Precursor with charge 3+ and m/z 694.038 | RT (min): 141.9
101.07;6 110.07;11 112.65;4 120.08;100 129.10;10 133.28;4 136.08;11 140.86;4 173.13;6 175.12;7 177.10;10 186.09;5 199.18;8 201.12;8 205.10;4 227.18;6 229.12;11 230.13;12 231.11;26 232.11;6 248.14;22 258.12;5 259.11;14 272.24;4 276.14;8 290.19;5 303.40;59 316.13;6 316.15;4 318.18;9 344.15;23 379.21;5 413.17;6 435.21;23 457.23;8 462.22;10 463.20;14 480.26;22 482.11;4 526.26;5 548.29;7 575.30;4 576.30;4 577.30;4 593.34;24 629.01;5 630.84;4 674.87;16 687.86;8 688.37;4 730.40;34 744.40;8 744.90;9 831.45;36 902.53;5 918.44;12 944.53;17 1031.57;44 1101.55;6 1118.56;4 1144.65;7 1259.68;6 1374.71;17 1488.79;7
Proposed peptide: QFGFILDDISLTHLTFGR 99%
Intensity explained: 70%
Bonds covered: 13 of 17
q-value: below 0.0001
Measured neutral mass: 2079.092 Da
What each peak is: 120.08 [imm F]; 1031.57 [y9]; 831.45 [y7]; 730.40 [y6]; 593.34 [y5]; 344.15 [LDD internal]; 480.26 [y4]; 248.14 [a2]; 1374.71 [y12]; 944.53 [y8]; 463.20 [b4-17]; 259.11 [b2-17]; 918.44 [b8-18]; 110.07 [imm H]; 229.12 [LD internal]; 177.10 [FG-28 internal]; 462.22 [b4-18]; 744.90 [y13^2 isotope]; 318.18 [GFI internal]; 744.40 [y13^2]; 687.86 [y12^2]; 201.12 [IS internal]; 199.18 [IL-28 internal]; 457.23 [ILDD internal]; 276.14 [b2]; 175.12 [y1]; 1144.65 [y10]; 1259.68 [y11]; 227.18 [IL internal]; 101.07 [a1]; 173.13 [IS-28 internal]; 316.13 [b3-17]; 258.12 [b2-18]; 379.21 [y3]; 1118.56 [b10-18]; 316.15 [DIS internal]; 205.10 [FG internal]; 575.30 [b5-18]; 688.37 [parent-17^3]

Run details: The sample originates from Drosophila melanogaster. The study maps mitochondrial protein methylation in Drosophila larvae using stable isotope labelling of amino acids in flies (methyl-SILAF) on holidic food. These runs appear to test whether folate species contribute methyl groups to proteins: larvae were fed heavy-labelled serine and total lysates were compared with a background run. Protease for the digest: trypsin. Ions fragmented via HCD.